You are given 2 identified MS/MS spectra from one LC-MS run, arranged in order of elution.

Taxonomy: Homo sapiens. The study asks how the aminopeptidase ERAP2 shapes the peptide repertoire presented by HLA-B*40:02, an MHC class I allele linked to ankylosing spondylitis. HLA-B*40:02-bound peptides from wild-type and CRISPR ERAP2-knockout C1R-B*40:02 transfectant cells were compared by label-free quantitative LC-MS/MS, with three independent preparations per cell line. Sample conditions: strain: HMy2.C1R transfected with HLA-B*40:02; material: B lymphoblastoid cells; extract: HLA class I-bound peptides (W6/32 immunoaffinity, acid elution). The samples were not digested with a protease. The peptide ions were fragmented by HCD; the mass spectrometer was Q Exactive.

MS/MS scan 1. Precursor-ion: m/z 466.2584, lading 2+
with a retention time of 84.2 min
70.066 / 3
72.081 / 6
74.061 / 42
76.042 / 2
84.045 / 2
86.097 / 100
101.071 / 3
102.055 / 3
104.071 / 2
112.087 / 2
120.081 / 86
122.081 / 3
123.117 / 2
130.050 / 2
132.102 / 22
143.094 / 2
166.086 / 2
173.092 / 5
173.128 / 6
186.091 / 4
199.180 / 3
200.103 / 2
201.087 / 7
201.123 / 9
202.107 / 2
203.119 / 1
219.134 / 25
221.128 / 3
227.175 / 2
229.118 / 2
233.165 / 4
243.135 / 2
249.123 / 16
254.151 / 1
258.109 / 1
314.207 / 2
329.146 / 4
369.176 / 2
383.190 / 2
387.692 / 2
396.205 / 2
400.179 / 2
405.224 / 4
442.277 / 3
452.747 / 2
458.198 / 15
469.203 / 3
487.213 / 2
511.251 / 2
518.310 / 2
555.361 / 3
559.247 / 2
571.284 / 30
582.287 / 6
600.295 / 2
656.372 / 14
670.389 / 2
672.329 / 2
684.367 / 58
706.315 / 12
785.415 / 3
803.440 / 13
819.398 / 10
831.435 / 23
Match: AEQASILSL (prob. 99%)
Chemical formula: C40H70N10O15 | Calculated monoisotopic mass: 930.5022 Da | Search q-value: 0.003 | Stretches of unproven order: A1-E2
Marked peaks: y1 132.102, y2 219.134, b2 201.087, b3 329.146, b4 400.179, b5 487.213, b6 600.295, y2-H2O 201.123, y3-H2O 314.207, b5-H2O 469.203, b6-H2O 582.287, a2 173.092, imm(E-H2O) 84.045, imm(L/I) 86.097, imm(Q) 101.071, imm(E) 102.055

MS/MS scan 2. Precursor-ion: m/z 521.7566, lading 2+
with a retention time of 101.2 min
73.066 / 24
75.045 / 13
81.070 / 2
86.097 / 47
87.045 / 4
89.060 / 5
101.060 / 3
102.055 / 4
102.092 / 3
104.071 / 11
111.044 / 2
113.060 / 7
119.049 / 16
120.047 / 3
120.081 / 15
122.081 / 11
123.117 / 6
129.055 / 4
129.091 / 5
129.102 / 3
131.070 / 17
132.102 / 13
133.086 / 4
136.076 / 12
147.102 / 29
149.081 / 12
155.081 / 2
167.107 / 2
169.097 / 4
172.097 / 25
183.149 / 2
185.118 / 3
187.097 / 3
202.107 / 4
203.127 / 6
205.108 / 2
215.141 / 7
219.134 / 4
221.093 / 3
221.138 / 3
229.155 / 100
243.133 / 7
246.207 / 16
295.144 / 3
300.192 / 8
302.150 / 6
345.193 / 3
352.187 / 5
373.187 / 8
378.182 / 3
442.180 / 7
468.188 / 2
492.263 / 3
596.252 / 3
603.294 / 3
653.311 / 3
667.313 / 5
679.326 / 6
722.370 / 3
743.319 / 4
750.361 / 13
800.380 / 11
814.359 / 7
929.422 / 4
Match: FFM(ox)PGFAPL (prob. 90%)
Chemical formula: C53H71N9O11S | Calculated monoisotopic mass: 1041.4994 Da | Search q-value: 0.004 | Stretches of unproven order: P4-G5
Marked peaks: y1 132.102, y2 229.155, y3 300.192, b2 295.144, b3 442.180, b5 596.252, b6 743.319, b7 814.359, b3-CH4SO 378.182, b6-CH4SO 679.326, b7-CH4SO 750.361, PGF internal 302.150, PGFA internal 373.187, imm(L/I) 86.097, imm(F) 120.081